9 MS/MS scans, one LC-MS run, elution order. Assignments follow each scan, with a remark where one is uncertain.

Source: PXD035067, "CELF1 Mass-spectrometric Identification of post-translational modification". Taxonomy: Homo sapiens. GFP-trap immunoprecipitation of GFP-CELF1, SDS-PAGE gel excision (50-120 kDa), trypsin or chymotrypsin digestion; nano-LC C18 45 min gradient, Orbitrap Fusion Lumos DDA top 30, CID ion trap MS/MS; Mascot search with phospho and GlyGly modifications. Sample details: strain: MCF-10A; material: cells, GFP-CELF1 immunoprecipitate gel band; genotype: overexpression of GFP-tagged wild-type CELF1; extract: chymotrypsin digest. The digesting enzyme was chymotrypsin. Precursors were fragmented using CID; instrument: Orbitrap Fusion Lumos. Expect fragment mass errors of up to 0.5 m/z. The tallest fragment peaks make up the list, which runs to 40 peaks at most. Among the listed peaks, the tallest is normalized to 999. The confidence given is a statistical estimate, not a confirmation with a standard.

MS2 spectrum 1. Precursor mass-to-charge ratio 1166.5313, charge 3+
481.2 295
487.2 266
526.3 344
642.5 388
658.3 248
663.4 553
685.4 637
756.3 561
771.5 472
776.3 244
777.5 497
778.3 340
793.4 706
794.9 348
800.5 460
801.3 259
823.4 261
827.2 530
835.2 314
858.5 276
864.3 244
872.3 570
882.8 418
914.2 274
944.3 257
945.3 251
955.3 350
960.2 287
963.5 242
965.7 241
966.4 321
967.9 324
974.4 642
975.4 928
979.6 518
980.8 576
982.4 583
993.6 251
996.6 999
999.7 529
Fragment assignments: -
Match: no confident match

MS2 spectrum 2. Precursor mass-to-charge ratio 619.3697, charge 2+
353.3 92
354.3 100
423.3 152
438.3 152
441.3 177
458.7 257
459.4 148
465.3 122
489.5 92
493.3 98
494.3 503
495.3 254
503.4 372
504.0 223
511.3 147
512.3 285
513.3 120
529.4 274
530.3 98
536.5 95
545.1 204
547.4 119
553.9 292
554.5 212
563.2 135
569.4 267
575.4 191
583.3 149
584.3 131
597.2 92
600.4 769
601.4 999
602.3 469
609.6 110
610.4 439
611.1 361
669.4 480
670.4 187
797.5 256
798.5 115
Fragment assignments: 423.3 y4-H2O, 441.3 y4, 503.4 b9²⁺, 536.5 b5-H2O, 554.5 b5, 569.4 y5, 610.4 precursor-H2O²⁺, 669.4 b6, 670.4 b6 M+1, 797.5 b7, 798.5 b7 M+1
Match: VKRLGDKHATL - 95%
Protein match: Transcription intermediary factor 1-beta (TRIM28, Q13263)

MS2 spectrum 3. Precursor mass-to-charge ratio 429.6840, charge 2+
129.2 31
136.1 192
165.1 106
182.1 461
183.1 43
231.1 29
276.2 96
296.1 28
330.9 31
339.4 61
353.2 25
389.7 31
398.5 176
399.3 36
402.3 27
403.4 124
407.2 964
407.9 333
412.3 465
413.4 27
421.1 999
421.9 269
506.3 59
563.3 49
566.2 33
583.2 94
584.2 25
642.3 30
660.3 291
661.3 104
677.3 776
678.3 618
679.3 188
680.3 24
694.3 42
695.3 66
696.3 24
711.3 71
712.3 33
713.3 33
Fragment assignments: 136.1 imm(Y), 165.1 y1-NH3, 182.1 y1, 276.2 b2, 296.1 y2, 353.2 y3, 421.1 precursor-H2O²⁺, 506.3 b4, 563.3 b5, 566.2 y5-NH3, 583.2 y5, 584.2 y5 M+1, 660.3 b6-NH3, 661.3 b6-NH3 M+1, 677.3 b6, 694.3 y6-NH3, 711.3 y6, 712.3 y6 M+1
Match: FKDDGNY - 90%
Protein match: Green fluorescent protein (GFP, P42212)

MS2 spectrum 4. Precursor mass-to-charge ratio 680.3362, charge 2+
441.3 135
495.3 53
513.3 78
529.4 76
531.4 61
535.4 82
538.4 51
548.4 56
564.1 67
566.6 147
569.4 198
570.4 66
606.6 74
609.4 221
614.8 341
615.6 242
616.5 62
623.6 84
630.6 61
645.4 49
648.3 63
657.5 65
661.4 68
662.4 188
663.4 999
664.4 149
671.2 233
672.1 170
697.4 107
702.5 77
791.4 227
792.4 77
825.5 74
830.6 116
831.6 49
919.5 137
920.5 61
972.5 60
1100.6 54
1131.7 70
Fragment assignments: 441.3 b4, 535.4 y4, 569.4 b5, 570.4 b5 M+1, 645.4 y5-H2O, 663.4 y5, 664.4 y5 M+1, 671.2 precursor-H2O²⁺, 697.4 b6, 791.4 y6, 792.4 y6 M+1, 825.5 b7, 919.5 y7, 920.5 y7 M+1, 972.5 b8, 1100.6 b9
Match: AQQLQQQM[+15.9949]QQI - 90%

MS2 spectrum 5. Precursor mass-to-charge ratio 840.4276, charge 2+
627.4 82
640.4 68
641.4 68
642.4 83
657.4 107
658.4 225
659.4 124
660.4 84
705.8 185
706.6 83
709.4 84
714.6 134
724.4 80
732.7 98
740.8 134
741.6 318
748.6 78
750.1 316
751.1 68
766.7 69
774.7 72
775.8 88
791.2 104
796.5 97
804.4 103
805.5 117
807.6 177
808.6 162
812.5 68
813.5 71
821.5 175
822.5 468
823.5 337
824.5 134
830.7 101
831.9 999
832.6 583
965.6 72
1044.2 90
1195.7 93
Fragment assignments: 724.4 y6, 750.1 b13²⁺, 831.9 precursor-H2O²⁺, 965.6 y8, 1195.7 y10
Match: QKVETEIQRVSEAY - 70%; none of these - 30%

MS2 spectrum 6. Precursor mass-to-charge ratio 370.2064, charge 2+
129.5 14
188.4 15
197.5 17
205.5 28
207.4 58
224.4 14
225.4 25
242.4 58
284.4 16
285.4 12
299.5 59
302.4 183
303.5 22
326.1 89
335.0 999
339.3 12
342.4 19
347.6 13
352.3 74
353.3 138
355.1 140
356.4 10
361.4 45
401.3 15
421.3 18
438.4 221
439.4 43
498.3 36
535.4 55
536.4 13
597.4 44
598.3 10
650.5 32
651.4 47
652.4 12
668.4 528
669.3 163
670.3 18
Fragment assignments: 205.5 y1, 242.4 b3, 302.4 y2, 361.4 precursor-H2O²⁺, 438.4 b5, 439.4 b5 M+1, 498.3 y4, 535.4 b6, 536.4 b6 M+1, 597.4 y5, 598.3 y5 M+1, 650.5 y6-H2O, 668.4 y6, 669.3 y6 M+1
Match: AAVPVPW - 85%; none of these - 15%
Protein match: Guanine nucleotide exchange factor for Rab-3A (RAB3IL1, Q8TBN0)

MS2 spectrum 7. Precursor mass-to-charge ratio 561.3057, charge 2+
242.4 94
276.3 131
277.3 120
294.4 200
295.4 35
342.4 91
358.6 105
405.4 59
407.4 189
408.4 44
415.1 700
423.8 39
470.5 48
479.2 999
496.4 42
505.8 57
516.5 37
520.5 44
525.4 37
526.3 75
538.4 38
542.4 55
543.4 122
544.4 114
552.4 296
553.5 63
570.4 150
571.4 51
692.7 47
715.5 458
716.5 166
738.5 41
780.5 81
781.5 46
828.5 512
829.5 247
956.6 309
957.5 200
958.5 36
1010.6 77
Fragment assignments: 294.4 y2, 342.4 b3, 358.6 b6²⁺, 407.4 y3, 408.4 y3 M+1, 415.1 b7²⁺, 479.2 b8²⁺, 570.4 y4, 571.4 y4 M+1, 715.5 b6, 716.5 b6 M+1, 780.5 y6, 781.5 y6 M+1, 828.5 b7, 829.5 b7 M+1, 956.6 b8, 957.5 b8 M+1
Match: RGQPIYIQF - 95%
Protein match: Polypyrimidine tract-binding protein 1 (PTBP1, P26599)

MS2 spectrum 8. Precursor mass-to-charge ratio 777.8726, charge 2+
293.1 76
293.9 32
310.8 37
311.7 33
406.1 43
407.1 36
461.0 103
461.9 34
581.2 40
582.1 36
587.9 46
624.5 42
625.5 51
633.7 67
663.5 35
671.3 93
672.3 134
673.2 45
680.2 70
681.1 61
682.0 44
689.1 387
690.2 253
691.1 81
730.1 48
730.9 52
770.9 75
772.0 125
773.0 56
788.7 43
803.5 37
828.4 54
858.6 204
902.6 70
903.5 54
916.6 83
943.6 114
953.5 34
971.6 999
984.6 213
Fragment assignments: -
Match: no reliable match

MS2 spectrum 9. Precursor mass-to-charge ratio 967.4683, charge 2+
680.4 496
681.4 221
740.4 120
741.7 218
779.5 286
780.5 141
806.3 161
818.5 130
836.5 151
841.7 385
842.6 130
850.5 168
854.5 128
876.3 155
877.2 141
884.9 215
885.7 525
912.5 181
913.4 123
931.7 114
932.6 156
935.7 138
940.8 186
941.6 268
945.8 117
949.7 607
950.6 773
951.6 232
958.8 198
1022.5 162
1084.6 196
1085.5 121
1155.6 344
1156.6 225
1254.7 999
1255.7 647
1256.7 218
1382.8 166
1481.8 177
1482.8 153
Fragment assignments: 680.4 y7, 681.4 y7 M+1, 779.5 y8, 780.5 y8 M+1, 850.5 y9, 912.5 b9, 913.4 b9 M+1, 958.8 precursor-H2O²⁺, 1022.5 y11, 1084.6 b11, 1085.5 b11 M+1, 1155.6 b12, 1156.6 b12 M+1, 1254.7 b13, 1255.7 b13 M+1, 1382.8 b15, 1481.8 b16, 1482.8 b16 M+1
Match: APITSDPTEATAVGAVEASF - 90%
Protein match: Pyruvate kinase PKM (PKM, P14618)